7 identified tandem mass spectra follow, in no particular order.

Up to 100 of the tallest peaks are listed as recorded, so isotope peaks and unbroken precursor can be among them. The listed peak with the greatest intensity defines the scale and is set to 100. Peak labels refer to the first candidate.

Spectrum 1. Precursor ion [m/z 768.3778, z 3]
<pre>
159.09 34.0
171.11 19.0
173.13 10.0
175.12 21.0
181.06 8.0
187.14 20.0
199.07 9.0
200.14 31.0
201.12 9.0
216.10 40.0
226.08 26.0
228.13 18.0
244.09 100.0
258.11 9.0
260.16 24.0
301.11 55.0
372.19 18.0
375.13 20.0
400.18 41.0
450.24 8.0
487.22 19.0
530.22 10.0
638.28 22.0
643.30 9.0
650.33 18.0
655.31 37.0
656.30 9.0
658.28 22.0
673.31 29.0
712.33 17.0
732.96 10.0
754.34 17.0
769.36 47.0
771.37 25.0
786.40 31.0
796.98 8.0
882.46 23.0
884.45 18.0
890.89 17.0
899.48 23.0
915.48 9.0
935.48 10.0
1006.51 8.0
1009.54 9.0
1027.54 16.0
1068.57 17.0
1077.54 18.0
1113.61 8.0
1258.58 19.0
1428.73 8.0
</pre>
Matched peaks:
260.16: y3
244.09: b2
301.11: b3
400.18: b4
487.22: b5
673.31: b7
786.40: b8
899.48: b9
1027.54: b11
1258.58: y12-H2O
226.08: b2-H2O
655.31: b7-H2O
656.30: b7-NH3
882.46: b9-NH3
1009.54: b11-H2O
216.10: a2
372.19: a4
171.11: internal LG
200.14: internal NI-CO
228.13: internal NI
258.11: internal EQ
375.13: internal MEN
Match: NEGVSSVLLGASNAEQLMENIGA
Estimated confidence: 0.90

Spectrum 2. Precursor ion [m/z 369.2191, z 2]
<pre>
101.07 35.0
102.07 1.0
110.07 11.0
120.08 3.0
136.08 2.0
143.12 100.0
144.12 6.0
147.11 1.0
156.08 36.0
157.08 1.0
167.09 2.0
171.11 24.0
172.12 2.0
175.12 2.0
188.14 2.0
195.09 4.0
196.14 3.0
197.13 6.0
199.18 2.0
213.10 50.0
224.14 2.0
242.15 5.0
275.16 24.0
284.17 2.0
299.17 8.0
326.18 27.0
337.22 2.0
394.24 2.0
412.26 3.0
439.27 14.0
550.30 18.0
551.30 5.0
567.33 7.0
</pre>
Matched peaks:
156.08: y1
213.10: y2
326.18: y3
439.27: y4
567.33: y5
284.17: y5++
171.11: b2
299.17: b3
412.26: b4
195.09: y2-H2O
550.30: y5-NH3
394.24: b4-H2O
143.12: a2
242.15: internal LQ
101.07: imm Q
110.07: imm H
102.07: imm Q isotope
144.12: a2 isotope
157.08: y1 isotope
172.12: b2 isotope
551.30: y5-NH3 isotope
Match: GLQILGH
Estimated confidence: 0.98

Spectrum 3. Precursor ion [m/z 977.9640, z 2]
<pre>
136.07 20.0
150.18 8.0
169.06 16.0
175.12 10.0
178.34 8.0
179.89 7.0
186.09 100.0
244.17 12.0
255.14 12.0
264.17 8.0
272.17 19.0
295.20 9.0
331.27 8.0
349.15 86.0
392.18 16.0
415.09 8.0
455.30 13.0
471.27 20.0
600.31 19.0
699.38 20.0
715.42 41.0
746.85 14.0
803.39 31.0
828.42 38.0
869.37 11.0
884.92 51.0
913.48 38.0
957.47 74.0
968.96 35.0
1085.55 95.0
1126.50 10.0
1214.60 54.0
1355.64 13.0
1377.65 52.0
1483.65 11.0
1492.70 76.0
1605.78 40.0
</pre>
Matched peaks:
175.12: y1
272.17: y2
471.27: y4
600.31: y5
699.38: y6
828.42: y7
957.47: y8
1085.55: y9
1214.60: y10
1377.65: y11
1492.70: y12
746.85: y12++
1605.78: y13
803.39: y13++
884.92: y14++
186.09: b2
349.15: b3
869.37: b7
1126.50: b9
1483.65: b12
255.14: y2-NH3
169.06: b2-NH3
968.96: parent-NH3++
392.18: internal YLD
136.07: imm Y
Match: GQYLDYEKEEVEAQPR isolated at M+1
Estimated confidence: 0.99

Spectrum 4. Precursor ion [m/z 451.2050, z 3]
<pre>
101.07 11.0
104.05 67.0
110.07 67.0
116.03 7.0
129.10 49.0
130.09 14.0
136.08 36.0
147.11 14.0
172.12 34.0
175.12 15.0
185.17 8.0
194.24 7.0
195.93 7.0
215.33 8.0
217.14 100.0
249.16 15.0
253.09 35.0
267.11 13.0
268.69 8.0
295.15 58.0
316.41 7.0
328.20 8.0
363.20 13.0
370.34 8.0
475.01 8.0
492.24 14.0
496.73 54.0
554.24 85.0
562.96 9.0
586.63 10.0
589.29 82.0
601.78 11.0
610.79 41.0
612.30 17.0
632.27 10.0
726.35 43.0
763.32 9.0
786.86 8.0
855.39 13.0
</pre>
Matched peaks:
175.12: y1
363.20: y3
492.24: y4
589.29: y5
295.15: y5++
726.35: y6
855.39: y7
496.73: y8++
554.24: y9++
610.79: y10++
763.32: b6
601.78: y10-H2O++
217.14: a2
253.09: internal DH
267.11: internal HE
104.05: imm M
110.07: imm H
Match: MIDHEHPESTR
Estimated confidence: 0.99

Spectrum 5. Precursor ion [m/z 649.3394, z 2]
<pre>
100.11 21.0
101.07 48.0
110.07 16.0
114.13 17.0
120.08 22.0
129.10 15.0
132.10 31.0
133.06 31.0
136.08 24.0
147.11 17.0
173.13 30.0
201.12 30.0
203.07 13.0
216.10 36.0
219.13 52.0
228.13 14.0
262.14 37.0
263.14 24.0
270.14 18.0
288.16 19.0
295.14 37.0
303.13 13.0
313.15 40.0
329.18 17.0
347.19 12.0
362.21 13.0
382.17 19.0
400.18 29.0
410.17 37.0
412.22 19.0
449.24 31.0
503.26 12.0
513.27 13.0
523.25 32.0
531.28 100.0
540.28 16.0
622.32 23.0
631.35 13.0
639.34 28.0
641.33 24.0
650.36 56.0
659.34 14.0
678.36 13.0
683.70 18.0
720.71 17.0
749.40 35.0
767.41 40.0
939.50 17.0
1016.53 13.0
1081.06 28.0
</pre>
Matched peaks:
132.10: y1
219.13: y2
347.19: y3
531.28: y5
659.34: y6
216.10: b2
540.28: b6
639.34: b7
767.41: b8
201.12: y2-H2O
329.18: y3-H2O
513.27: y5-H2O
641.33: y6-H2O
410.17: b5-NH3
523.25: b6-NH3
622.32: b7-NH3
749.40: b8-H2O
101.07: a1
228.13: internal VQ
295.14: internal QPS-H2O
313.15: internal QPS
400.18: internal PSQS
412.22: internal VQPS
Match: QSGPGLVQPSQSL
Estimated confidence: 0.99

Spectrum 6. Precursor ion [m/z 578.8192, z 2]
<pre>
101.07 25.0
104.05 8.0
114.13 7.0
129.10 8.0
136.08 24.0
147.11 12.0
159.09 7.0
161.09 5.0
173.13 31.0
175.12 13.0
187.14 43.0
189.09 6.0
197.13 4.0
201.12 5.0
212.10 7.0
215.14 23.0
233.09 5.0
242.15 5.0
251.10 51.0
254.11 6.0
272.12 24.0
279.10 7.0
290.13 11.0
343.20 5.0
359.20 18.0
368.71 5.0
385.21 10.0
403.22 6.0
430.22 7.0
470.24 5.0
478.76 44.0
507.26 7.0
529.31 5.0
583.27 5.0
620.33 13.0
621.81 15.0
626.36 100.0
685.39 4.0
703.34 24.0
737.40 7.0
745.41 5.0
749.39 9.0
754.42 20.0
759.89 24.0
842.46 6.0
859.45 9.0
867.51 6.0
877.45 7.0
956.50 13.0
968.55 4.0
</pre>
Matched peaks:
175.12: y1
359.20: y3
529.31: y5
626.36: y6
754.42: y7
867.51: y8
968.55: y9
189.09: b2
290.13: b3
403.22: b4
737.40: y7-NH3
368.71: y7-H2O++
272.12: b3-H2O
385.21: b4-H2O
161.09: a2
343.20: internal TLQ
101.07: imm Q
Match: TSTLQPGIPSR
Estimated confidence: 0.99

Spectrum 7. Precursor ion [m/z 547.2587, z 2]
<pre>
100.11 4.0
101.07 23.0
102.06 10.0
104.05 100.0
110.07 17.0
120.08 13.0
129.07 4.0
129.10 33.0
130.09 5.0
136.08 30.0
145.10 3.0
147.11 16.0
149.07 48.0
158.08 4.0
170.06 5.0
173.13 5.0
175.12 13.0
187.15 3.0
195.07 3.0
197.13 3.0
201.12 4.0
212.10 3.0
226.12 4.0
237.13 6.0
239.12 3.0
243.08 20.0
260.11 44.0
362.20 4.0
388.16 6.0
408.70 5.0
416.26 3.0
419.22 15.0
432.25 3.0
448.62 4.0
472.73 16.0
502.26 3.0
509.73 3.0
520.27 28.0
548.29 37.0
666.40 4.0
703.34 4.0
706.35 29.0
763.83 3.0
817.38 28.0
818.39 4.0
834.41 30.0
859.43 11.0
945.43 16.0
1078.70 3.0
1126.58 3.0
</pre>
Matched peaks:
147.11: y1
362.20: y3
419.22: y4
520.27: y5
706.35: y6
834.41: y7
260.11: b2
388.16: b3
129.10: y1-H2O
130.09: y1-NH3
502.26: y5-H2O
817.38: y7-NH3
408.70: y7-H2O++
945.43: y8-NH3
472.73: y8-H2O++
243.08: b2-NH3
101.07: imm Q
104.05: imm M
818.39: y7-NH3 isotope
Match: MQQWTGTNK
Estimated confidence: 0.99

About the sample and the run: Sample species: Mus musculus. The peptides result from digestion with trypsin. Instrument | Q Exactive.